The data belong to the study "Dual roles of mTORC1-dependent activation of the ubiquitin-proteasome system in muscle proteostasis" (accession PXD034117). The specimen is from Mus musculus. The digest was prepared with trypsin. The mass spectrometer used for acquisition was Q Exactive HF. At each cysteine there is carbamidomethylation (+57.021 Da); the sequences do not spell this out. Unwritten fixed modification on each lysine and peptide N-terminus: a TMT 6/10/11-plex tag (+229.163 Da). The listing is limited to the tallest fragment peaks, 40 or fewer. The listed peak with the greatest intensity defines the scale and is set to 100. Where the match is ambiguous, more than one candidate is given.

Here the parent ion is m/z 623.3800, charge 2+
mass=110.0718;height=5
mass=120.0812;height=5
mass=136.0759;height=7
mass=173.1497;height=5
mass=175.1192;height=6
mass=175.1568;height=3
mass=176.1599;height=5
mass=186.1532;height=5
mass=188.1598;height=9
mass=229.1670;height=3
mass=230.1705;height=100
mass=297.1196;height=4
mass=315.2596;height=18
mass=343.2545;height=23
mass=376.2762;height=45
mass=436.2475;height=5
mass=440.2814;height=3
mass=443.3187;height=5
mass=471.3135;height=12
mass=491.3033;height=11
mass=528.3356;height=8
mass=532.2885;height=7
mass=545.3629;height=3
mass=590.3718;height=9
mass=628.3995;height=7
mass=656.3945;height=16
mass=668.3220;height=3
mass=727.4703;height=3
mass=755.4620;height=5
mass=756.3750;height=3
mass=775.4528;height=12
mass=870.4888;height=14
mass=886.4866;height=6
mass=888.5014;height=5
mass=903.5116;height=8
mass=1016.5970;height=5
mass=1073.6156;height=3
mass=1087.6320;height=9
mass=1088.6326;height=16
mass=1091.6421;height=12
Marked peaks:
ion	m/z
y(1)+ +K	376.2762
y(2)+ +D	491.3033
y(3)+ +V	590.3718
y(5)+ +GQ	775.4528
y(6)+ +Q	903.5116
b(1)+ +L	343.2545
b(2)+ +Q	471.3135
b(3)+ +G	528.3356
b(4)+ +Q	656.3945
b(5)+ +V	755.4620
b(6)+ +D	870.4888
y(6)-NH3+	886.4866
a(1)+	315.2596
a(2)+	443.3187
a(4)+	628.3995
a(5)+	727.4703
cleaved tag	230.1705
Rank 1: LQGQVDK
How sure: very likely, 90%
Explained intensity: 69%
Backbone bonds with an ion: 6 of 6
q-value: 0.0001
Protein: Spectrin beta chain, erythrocytic (Sptb, P15508)
Neutral mass: 1244.745 Da
Order not fixed by the main ion series: none